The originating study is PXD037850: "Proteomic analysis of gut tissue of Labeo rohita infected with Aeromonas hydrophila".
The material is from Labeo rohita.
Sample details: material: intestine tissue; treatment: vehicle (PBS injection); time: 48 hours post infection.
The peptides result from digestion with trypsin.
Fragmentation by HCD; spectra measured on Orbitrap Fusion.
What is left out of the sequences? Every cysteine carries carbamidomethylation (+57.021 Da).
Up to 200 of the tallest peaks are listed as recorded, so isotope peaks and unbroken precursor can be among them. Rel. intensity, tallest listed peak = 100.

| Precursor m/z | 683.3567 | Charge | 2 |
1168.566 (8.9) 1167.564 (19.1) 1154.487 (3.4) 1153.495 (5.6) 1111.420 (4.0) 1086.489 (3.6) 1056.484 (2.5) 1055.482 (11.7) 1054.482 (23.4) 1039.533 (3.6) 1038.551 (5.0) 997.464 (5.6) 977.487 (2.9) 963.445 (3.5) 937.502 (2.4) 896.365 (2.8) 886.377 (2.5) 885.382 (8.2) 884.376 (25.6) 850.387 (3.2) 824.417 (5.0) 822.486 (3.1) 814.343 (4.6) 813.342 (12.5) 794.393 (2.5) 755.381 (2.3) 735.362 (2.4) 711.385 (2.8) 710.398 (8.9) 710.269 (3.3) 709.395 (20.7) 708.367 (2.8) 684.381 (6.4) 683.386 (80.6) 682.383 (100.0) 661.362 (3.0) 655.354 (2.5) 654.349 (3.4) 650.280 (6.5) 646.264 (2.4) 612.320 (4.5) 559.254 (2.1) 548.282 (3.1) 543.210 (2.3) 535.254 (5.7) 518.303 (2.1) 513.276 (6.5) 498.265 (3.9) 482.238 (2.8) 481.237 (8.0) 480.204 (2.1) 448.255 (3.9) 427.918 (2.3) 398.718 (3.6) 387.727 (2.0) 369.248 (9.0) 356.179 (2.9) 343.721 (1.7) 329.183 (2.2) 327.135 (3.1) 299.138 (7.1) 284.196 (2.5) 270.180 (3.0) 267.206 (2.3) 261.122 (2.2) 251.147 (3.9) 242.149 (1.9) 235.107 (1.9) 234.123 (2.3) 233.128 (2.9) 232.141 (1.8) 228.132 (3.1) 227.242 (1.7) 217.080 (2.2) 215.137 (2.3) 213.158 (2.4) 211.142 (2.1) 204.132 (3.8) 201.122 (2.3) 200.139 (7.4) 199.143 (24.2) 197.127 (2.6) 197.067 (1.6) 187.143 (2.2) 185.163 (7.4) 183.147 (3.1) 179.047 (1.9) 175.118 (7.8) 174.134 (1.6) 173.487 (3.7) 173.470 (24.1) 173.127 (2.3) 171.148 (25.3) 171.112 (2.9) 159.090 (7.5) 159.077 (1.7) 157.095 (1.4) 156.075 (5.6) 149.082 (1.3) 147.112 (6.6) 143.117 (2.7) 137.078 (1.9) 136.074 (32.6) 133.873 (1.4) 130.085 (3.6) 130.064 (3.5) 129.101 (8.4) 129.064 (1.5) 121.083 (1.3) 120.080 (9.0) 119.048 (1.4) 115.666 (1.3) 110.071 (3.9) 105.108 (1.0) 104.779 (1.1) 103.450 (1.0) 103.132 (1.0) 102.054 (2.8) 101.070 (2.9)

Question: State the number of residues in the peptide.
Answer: It contains 12 residues.

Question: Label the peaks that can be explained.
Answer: 136.07: immonium Y, 884.38: y7, 171.15: a2, 199.14: b2, 1054.48: y9, 1167.56: y10, 813.34: y6, 1055.48: y9 M+1, 369.25: b4, 1168.57: y10 M+1, 129.10: y1-H2O, 885.38: y7 M+1, 147.11: y1, 650.28: y5, 535.25: y4, 997.46: y8, 814.34: y6 M+1, 130.09: y1-NH3, 270.18: internal VIG, 102.05: immonium E, 1056.48: y9 M+2, 284.20: internal IGI, 137.08: immonium Y M+1, 242.15: internal GIA

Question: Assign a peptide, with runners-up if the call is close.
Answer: VVIGIAYDCVEK
Confidence in the match: 99%
Also possible: none in contention
Looks chimeric with: YYTDLPVPSPGR (2+, m/z 682.85): 175.12: y1, 232.14: y2, 327.14: b2, 513.28: y5, 709.40: y7, 937.50: y9, 1038.55: y10